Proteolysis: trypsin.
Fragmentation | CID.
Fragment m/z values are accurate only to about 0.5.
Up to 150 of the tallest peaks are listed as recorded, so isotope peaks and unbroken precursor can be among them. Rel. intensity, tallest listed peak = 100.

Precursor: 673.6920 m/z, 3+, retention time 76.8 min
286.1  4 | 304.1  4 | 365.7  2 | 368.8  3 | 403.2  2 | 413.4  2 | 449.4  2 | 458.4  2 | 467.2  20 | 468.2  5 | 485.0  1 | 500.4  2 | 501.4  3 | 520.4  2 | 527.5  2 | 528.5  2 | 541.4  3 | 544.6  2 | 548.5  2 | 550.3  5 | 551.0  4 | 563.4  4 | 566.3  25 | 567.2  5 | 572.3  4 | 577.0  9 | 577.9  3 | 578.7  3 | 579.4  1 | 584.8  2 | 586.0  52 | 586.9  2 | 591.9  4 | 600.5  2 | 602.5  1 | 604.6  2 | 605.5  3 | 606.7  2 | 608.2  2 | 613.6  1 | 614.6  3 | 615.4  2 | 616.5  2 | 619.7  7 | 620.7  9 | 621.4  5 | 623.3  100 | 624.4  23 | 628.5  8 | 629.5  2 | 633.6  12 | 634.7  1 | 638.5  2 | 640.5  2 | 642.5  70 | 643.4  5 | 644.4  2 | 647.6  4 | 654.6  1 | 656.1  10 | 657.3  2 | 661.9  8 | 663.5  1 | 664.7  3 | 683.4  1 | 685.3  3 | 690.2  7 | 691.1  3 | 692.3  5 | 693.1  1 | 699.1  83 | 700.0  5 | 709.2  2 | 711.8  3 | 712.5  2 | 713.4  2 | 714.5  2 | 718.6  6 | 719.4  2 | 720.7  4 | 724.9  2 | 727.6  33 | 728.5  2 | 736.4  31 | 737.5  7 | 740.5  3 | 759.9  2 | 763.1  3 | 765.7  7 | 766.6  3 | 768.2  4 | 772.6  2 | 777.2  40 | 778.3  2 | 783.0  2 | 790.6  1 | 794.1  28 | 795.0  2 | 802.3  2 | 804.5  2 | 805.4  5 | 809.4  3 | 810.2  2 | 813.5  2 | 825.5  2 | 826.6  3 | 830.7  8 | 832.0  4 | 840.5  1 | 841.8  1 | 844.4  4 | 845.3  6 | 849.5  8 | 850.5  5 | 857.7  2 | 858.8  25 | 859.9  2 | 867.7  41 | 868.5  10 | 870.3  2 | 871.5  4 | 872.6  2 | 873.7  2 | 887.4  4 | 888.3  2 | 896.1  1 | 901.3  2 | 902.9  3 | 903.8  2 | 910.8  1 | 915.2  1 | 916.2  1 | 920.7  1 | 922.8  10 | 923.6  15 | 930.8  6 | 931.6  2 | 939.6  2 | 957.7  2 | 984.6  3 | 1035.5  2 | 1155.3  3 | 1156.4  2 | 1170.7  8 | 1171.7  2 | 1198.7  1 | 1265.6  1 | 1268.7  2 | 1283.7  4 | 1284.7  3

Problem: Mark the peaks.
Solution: 623.3 -> y5, 699.1 -> b13 2+, 642.5 -> b12 2+, 586.0 -> b11 2+, 777.2 -> b15 2+, 727.6 -> b14 2+, 736.4 -> y6, 858.8 -> b16 2+, 566.3 -> y4, 624.4 -> y5 isotope, 467.2 -> y3, 633.6 -> b12-H2O 2+, 922.8 -> b17 2+, 577.0 -> b11-H2O 2+, 1170.7 -> b11, 849.5 -> y7, 737.5 -> y6 isotope, 550.3 -> b10 2+, 468.2 -> y3 isotope, 850.5 -> y7 isotope, 567.2 -> y4 isotope, 304.1 -> y2, 871.5 -> b8, 572.3 -> b5, 1283.7 -> b12, 1284.7 -> b12 isotope, 740.5 -> b7, 984.6 -> b9, 1171.7 -> b11 isotope, 458.4 -> b4, 1035.5 -> y9, 872.6 -> b8 isotope

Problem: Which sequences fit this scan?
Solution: DLTKNPAMLDALIGVYER [firm]

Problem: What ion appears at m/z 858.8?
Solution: Peak m/z 858.8 -> b16 2+: the first 16 residues (DLTKNPAMLDALIGVY), charge 2+.

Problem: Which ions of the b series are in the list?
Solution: b4, b5, b7, b8, b9, b10, b11, b12, b13, b14, b15, b16 and b17.

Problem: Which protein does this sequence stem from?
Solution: Glucose-6-phosphate isomerase (pgi, A0A1M5WR47, Butyrivibrio fibrisolvens), residues 310 to 327.

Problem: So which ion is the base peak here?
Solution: The peak at m/z 623.3 is y5: the last 5 residues (GVYER), charge 1+.